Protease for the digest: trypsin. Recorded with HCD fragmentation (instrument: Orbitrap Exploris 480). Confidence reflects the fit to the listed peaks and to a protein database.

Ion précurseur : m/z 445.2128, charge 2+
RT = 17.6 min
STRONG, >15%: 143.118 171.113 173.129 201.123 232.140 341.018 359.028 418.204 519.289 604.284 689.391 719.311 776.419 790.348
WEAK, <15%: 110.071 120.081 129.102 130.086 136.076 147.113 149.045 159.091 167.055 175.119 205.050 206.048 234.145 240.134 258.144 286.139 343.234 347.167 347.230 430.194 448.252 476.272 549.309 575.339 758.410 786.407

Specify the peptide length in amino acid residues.
A total of 8 residues.

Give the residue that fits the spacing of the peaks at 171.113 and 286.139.
Gap: 115.026 | Match: aspartate (D) | Residue mass: 115.027

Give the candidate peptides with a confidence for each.
VADWADGR
How sure: 0.99

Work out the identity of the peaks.
a2 143.118
y6 719.311
y2 232.140
y4 418.204
b2 171.113
y5 604.284
y7 790.348
y3 347.167
y1 175.119
a3 258.144
W immonium 159.091
b3 286.139

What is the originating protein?
Cytochrome bc1 complex cytochrome b subunit (qcrB, A0A2A2UME9, Streptomyces albidoflavus), residues 22 to 29.

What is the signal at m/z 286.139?
For m/z 286.139, the assignment is b3: the first 3 residues (VAD), charge 1+.

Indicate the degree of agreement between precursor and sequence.
Compared with the calculated m/z (445.2118), the error amounts to +2.3 ppm.